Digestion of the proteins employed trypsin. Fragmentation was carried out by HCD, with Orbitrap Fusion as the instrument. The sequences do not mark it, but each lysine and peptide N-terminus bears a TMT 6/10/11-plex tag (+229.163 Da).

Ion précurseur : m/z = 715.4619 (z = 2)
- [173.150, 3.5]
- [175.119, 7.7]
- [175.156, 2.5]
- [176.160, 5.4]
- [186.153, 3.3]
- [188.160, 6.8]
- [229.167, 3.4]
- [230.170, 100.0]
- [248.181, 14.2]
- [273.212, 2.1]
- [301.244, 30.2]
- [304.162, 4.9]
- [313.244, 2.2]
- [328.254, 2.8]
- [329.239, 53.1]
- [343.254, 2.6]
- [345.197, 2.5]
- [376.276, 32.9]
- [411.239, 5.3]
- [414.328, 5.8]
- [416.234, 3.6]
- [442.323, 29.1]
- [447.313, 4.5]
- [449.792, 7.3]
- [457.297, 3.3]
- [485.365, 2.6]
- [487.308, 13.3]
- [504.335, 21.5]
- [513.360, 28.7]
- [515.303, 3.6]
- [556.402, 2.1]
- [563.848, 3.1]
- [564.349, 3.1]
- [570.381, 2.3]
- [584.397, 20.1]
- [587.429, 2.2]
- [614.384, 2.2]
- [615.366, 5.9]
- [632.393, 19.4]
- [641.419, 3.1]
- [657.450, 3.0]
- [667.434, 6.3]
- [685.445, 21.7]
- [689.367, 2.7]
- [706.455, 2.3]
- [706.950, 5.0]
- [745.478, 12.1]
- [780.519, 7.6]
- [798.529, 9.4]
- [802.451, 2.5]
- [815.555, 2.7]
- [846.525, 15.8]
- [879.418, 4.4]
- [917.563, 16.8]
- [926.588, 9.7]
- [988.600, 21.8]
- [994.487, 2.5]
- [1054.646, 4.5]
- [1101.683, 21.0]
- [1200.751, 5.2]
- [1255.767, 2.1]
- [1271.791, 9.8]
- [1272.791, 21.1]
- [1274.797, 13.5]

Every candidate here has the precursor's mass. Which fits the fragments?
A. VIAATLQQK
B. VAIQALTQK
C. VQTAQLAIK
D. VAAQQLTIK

Candidate A. Matches (b and y ions) = 16 for A, 9 for B, 6 for C and 4 for D.

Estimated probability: 99%
Annotation:
intact tag	230.17
a1	301.24
b1	329.24
y1	376.28
a2	414.33
b2	442.32
a3	485.37
y2-NH3	487.31
y2	504.34
b3	513.36
a4	556.40
b4	584.40
y3-H2O	614.38
y3-NH3	615.37
y3	632.39
a5	657.45
b5-H2O	667.43
b5	685.45
p-H2O²⁺	706.46
p-NH3²⁺	706.95
y4	745.48
b6-H2O	780.52
b6	798.53
y5	846.53
y6	917.56
b7	926.59
y7	988.60
b8	1054.65
y8	1101.68